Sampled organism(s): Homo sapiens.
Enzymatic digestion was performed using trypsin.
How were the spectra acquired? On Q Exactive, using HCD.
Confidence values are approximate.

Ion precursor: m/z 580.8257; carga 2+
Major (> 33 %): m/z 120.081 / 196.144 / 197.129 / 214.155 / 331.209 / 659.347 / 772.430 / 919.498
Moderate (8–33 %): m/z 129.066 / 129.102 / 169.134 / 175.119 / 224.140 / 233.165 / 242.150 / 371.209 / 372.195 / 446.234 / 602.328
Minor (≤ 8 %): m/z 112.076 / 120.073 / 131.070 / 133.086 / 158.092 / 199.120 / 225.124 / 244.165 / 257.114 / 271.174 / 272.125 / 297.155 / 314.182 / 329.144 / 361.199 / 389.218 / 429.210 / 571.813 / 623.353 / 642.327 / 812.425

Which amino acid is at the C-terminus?
The residue is arginine (R).

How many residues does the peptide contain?
Peptide length = 10 residues.

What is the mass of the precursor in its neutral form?
By the relation M = (m/z − 1.00728) × 2, M is 1159.637 Da.

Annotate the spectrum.
120.08: Imm-F
158.09: y1-NH3+
175.12: y1+
214.16: a2+
224.14: b2-H2O+
225.12: b2-NH3+
242.15: b2+
272.13: int(DK[+27.9949])
314.18: y2-NH3+
329.14: int(GGVD)
331.21: y2+
371.21: b3-H2O+
372.20: b3-NH3+
389.22: b3+
429.21: y3-NH3+
446.23: y3+
571.81: prec-H2O++
602.33: y5+
659.35: y6+
772.43: y7+
812.43: b8-H2O+
919.50: y8+

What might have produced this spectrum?
QIFLGGVDK[+27.9949]R
P(correct): 90%